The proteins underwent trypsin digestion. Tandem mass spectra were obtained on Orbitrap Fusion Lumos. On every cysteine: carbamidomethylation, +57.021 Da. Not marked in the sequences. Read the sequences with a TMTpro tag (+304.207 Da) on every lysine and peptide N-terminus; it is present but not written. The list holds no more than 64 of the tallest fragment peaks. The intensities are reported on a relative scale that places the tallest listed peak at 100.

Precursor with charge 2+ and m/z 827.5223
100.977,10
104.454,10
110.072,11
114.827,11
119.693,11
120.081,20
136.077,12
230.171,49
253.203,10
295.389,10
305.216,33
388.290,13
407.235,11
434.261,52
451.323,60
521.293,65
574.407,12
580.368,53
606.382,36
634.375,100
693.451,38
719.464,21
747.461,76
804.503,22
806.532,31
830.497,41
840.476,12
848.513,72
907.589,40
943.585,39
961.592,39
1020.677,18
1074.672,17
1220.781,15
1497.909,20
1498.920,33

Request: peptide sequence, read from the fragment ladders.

The precursor sits at m/z 827.5223 with charge 2+, so the neutral mass is 1653.030 Da.

The y ladder begins at 19.018 (water plus a proton) and is read from the C-terminus:
y1 451.323: +432.305 = K(+304.21)
y2 580.368: +129.045 = E
y3 693.451: +113.083 = L/I
y4 806.532: +113.081 = L/I
y5 907.589: +101.057 = T
y6 1020.677: +113.088 = L/I
y8 1220.781: +200.104 = a mass that would fit L/I + S, or T + V
Going from the last y ion to the whole peptide (MH+): 433.26 = E with the terminal +304.21

The b ions, taken from the N-terminus, build up from a proton (1.007):
b1 434.261: +433.254 = E with the terminal +304.21
b2 521.293: +87.032 = S
b3 634.375: +113.082 = L/I
b4 747.461: +113.086 = L/I
b5 848.513: +101.052 = T
b6 961.592: +113.079 = L/I
b7 1074.672: +113.080 = L/I
From: last b ion; to: whole peptide (MH+ - H2O); difference: 561.35 = a mass that would fit E + K(+304.21)

It matches ESLITLIEK, which is 1653.021 Da by calculation. These steps cannot tell L from I.

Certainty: 99%
Labelled peaks: 305.22: whole tag, 434.26: b1+, 451.32: y1+, 521.29: b2+, 580.37: y2+, 606.38: a3+, 634.38: b3+, 693.45: y3+, 719.46: a4+, 747.46: b4+, 806.53: y4+, 830.50: b5-H2O+, 848.51: b5+, 907.59: y5+, 943.59: b6-H2O+, 961.59: b6+, 1020.68: y6+, 1074.67: b7+, 1220.78: y8+